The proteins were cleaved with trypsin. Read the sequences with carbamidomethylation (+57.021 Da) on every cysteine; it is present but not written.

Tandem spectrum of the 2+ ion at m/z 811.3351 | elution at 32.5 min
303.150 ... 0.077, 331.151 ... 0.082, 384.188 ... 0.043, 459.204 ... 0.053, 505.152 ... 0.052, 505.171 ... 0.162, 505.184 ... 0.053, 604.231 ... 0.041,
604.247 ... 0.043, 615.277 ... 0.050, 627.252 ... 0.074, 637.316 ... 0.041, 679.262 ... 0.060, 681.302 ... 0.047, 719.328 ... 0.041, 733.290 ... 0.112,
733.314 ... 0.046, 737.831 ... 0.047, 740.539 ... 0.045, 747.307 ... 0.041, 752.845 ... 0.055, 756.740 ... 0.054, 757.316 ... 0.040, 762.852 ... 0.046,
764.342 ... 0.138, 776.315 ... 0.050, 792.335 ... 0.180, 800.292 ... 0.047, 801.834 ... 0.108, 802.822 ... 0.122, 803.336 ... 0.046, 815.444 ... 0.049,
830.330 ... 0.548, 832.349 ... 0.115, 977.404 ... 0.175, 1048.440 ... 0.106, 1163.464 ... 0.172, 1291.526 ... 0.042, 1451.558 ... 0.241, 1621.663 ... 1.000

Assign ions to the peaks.
y3 (505.171), y4 (604.231), y5 (733.290), y6 (830.330), y7 (977.404), y8 (1048.440), y9 (1163.464), y10 (1291.526), y11 (1451.558), b4 (459.204), b7 (792.335), b6-18 (627.252), a3 (303.150), a7 (764.342), prec-17(2+) (802.822), prec (1621.663)

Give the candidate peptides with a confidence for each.
LGCQDAFPEVY(ph)DK (99%)

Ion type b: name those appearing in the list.
b4 and b7.

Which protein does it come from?
Delta(24)-sterol reductase (DHCR24, Q15392), residues 497 to 509.

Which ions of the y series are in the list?
y3, y4, y5, y6, y7, y8, y9, y10 and y11.

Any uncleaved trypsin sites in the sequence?
None present.